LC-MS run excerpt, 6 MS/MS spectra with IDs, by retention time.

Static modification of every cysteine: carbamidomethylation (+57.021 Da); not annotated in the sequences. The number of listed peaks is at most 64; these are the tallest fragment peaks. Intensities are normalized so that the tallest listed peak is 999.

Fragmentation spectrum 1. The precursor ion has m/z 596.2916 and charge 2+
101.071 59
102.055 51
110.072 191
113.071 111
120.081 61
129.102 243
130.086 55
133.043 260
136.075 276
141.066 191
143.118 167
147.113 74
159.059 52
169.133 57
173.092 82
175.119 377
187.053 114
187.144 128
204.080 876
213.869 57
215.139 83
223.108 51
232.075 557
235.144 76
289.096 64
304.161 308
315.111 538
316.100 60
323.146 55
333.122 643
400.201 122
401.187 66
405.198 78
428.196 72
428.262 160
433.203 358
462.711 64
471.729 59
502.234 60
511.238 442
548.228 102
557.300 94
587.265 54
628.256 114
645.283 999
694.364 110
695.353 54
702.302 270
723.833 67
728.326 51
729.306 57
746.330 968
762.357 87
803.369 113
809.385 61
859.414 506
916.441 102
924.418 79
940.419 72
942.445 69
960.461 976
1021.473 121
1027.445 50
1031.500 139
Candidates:
1. GLPDDHEGPVR | 0.99
Mass error: +0.5 ppm
Bond coverage: 7 of 10
Peak annotations:
* 511.238 = y9++
* 175.119 = y1
* 110.072 = imm. H
* 143.118 = a2
* 428.262 = y4
* 1021.473 = y9
* 694.364 = y6
* 557.300 = y5
* 924.418 = y8
* 405.198 = y7++
* 462.711 = y8++
* 809.385 = y7
* 502.234 = y9-H2O++
* 102.055 = imm. E
Apparently also in the isolation window: CATITPDEER, charge 2, m/z 596.27; its peaks: b2 232.075, y2 304.161, b3 333.122, y3 433.203, y4 548.228, y5 645.283, y6 746.330, y7 859.414, y8 960.461, y9 1031.500

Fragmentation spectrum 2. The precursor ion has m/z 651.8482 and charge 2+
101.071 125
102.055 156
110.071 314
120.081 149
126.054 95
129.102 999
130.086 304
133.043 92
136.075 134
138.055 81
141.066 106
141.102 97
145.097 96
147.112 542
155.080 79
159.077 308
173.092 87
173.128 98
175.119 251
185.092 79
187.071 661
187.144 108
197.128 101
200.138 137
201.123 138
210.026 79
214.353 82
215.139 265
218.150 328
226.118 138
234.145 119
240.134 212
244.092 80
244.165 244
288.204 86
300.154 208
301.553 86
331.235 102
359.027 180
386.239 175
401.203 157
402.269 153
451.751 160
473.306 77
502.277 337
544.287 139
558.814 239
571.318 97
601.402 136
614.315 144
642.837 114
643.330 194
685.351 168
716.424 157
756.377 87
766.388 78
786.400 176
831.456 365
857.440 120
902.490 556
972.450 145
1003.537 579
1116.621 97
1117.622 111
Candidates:
1. GELTADDKAALAK | 0.99
Mass error: -0.7 ppm
Bond coverage: 11 of 12
Peak annotations:
* 129.102 = y1-H2O
* 187.071 = b2
* 1003.537 = y10
* 902.490 = y9
* 147.112 = y1
* 831.456 = y8
* 502.277 = y10++
* 218.150 = y2
* 159.077 = a2
* 130.086 = y1-NH3
* 215.139 = internal LT
* 558.814 = y11++
* 300.154 = b3
* 643.330 = parent-NH3++
* 451.751 = y9++
* 401.203 = b4
* 716.424 = y7
* 102.055 = imm. E
* 402.269 = y4
* 972.450 = b10
* 201.123 = y2-NH3
* 200.138 = y2-H2O
* 601.402 = y6
* 642.837 = parent-H2O++
* 1117.622 = y11 13C
* 187.144 = internal LT-CO
* 331.235 = y3
* 197.128 = internal LT-H2O
* 1116.621 = y11
* 145.097 = internal TA-CO
* 173.092 = internal TA
* 155.080 = internal TA-H2O
* 473.306 = y5

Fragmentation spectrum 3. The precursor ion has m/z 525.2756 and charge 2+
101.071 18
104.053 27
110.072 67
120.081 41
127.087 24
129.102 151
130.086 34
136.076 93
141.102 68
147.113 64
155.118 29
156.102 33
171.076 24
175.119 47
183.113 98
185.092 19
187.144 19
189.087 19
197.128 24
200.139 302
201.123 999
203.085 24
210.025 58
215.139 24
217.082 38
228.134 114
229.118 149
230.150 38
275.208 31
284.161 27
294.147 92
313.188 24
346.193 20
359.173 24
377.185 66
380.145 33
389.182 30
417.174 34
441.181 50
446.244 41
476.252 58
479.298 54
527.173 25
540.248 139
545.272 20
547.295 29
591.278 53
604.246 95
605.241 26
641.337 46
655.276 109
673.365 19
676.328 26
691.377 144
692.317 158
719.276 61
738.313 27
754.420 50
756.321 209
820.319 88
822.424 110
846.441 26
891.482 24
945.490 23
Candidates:
1. NIMPDGFKK | 0.95
Mass error: -0.9 ppm
Bond coverage: 5 of 8
Peak annotations:
* 200.139 = a2
* 129.102 = y1-H2O
* 691.377 = y6
* 228.134 = b2
* 822.424 = y7
* 147.113 = y1
* 479.298 = y4
* 120.081 = imm. F
* 130.086 = y1-NH3
* 417.174 = internal PDGF
* 275.208 = y2
* 104.053 = imm. M
* 359.173 = b3
* 545.272 = internal PDGFK
* 346.193 = y6++
* 673.365 = y6-H2O
Apparently also in the isolation window: DLTDYM[+15.9949]M[+15.9949]K, charge 2, m/z 524.72; its peaks: b2 229.118, y2 294.147, y3 441.181, y4 604.246, y5 719.276, y6 820.319

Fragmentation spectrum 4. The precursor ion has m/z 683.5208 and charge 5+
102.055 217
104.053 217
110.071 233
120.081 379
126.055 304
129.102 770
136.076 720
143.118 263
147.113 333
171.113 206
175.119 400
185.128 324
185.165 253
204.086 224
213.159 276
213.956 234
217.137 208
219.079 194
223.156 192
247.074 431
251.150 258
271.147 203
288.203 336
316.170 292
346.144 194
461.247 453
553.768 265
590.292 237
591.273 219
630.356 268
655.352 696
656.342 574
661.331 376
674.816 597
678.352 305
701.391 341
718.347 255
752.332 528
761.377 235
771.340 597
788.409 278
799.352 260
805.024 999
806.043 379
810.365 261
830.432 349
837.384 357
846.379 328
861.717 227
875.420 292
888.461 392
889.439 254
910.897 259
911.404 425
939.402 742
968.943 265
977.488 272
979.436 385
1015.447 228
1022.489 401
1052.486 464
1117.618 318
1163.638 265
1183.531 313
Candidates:
1. SKEMIELGITGPEAHEM[+15.9949]CRPEEVEGEAVNR | 0.90
Mass error: -0.6 ppm
Bond coverage: 11 of 29
Peak annotations:
* 805.024 = y21+++
* 771.340 = y20+++
* 752.332 = y19+++
* 911.404 = y15++ 13C
* 175.119 = y1
* 888.461 = b8
* 979.436 = y16++
* 837.384 = y14-H2O++
* 846.379 = y14++
* 788.409 = b15-H2O++
* 910.897 = y15++
* 718.347 = b6
* 110.071 = imm. H
* 1015.447 = b18++
* 861.717 = y23+++
* 102.055 = imm. E
* 104.053 = imm. M

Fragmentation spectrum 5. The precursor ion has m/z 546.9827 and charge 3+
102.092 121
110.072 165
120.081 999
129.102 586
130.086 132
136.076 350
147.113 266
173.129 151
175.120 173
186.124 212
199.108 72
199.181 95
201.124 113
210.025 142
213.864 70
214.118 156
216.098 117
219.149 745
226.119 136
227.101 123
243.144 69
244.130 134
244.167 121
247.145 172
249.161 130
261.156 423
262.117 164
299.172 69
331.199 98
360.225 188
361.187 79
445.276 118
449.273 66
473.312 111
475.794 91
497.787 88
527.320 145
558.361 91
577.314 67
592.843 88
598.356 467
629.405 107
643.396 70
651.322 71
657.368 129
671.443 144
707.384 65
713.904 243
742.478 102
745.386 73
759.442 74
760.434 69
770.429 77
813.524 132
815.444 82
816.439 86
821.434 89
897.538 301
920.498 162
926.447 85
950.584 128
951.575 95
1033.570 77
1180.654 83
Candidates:
1. VFNVTQHALGVIVNK | 0.99
Mass error: +0.6 ppm
Bond coverage: 11 of 14
Peak annotations:
* 120.081 = imm. F
* 219.149 = a2
* 129.102 = y1-H2O
* 261.156 = y2
* 147.113 = y1
* 360.225 = y3
* 247.145 = b2
* 110.072 = imm. H
* 244.130 = y2-NH3
* 130.086 = y1-NH3
* 813.524 = y8
* 950.584 = y9
* 473.312 = y4
* 629.405 = y6
* 742.478 = y7
* 475.794 = y9++
* 361.187 = b3
* 770.429 = y14++
* 243.144 = y2-H2O
Apparently also in the isolation window: KLVDAAM[+15.9949]PELLANIK, charge 3, m/z 547.98; its peaks: y4 445.276, b5 527.320, y5 558.361, b6 598.356, y6 671.443, y8 897.538

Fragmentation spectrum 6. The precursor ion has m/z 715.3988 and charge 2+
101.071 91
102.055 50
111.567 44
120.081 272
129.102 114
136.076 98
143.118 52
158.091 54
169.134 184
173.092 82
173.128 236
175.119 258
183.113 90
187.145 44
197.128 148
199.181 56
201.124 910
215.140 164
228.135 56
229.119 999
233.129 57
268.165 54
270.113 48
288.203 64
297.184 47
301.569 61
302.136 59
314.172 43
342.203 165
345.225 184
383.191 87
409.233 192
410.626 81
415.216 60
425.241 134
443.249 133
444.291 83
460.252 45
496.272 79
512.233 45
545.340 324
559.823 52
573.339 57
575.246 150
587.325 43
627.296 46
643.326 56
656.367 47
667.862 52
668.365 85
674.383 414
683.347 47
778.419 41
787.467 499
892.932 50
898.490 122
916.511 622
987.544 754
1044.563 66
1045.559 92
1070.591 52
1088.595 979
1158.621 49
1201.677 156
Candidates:
1. DLLTAELETVGIR | 0.99
Mass error: +0.4 ppm
Bond coverage: 11 of 12
Peak annotations:
* 229.119 = b2
* 1088.595 = y10
* 201.124 = a2
* 987.544 = y9
* 916.511 = y8
* 787.467 = y7
* 674.383 = y6
* 545.340 = y5
* 175.119 = y1
* 345.225 = y3
* 342.203 = b3
* 215.140 = internal LT
* 1201.677 = y11
* 197.128 = internal LT-H2O
* 425.241 = b4-H2O
* 443.249 = b4
* 898.490 = y8-H2O
* 444.291 = y4
* 173.092 = internal TA
* 496.272 = b5-H2O
* 288.203 = y2
* 415.216 = internal LTAE
* 302.136 = internal TAE
* 643.326 = b6
* 158.091 = y1-NH3
* 1070.591 = y10-H2O
* 102.055 = imm. E
* 656.367 = y6-H2O
* 187.145 = internal LT-CO
* 314.172 = internal AEL

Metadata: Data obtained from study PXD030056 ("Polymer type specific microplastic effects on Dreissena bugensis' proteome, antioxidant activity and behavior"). The sample under study is from Dreissena rostriformis bugensis. Quagga mussels (Dreissena bugensis) were exposed for nine days to microplastic particles of polyamide, polyethylene terephthalate, polystyrene or polylactic acid, or to ground mussel shell as a natural particle control. Behaviour, antioxidant enzyme activity and the digestive gland proteome were compared between exposure groups. Experimental condition: material: digestive gland. Enzyme used for proteolysis: trypsin. The instrument was Q Exactive HF-X.